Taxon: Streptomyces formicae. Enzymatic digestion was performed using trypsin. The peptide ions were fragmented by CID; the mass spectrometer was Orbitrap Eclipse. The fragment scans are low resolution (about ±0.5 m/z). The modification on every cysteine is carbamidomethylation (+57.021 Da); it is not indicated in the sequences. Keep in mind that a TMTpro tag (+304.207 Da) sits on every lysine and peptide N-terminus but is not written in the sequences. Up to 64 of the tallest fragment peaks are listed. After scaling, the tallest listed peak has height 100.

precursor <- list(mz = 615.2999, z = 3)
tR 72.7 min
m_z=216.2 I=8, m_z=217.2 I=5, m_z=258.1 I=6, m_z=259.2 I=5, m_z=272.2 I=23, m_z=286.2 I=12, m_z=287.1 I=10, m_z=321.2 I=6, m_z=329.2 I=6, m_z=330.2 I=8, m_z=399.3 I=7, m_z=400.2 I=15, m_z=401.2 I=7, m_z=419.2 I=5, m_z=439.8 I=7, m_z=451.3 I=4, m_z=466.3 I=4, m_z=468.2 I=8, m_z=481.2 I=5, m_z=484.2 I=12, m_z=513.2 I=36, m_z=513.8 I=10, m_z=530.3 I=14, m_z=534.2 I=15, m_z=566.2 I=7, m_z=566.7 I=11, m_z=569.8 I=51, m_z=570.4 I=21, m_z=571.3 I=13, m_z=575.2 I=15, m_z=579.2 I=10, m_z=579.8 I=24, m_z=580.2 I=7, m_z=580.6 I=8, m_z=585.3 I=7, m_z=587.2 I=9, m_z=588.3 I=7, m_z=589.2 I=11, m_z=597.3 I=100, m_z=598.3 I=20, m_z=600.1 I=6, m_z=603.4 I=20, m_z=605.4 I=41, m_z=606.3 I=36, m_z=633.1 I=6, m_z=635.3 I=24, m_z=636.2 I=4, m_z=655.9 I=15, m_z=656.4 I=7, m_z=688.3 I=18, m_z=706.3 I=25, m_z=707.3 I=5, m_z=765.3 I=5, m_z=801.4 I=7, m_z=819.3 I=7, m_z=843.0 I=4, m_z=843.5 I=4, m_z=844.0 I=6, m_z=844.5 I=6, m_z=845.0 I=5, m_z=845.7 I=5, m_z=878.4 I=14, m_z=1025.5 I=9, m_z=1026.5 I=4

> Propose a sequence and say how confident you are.
ESDELFLATDEDR
P(correct): 99%

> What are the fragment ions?
569.8 = b7 2+, 513.2 = b6 2+, 706.3 = y6, 635.3 = y5, 272.2 = y2-H2O, 655.9 = b9 2+, 534.2 = y4, 878.4 = b5, 1025.5 = b6, 819.3 = y7, 707.3 = y6 isotope, 419.2 = y3, 765.3 = b4, 1026.5 = b6 isotope

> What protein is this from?
DNA topoisomerase 1 (topA, A0A291QD26), residues 95 to 107.

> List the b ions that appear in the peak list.
b4, b5, b6, b7 and b9.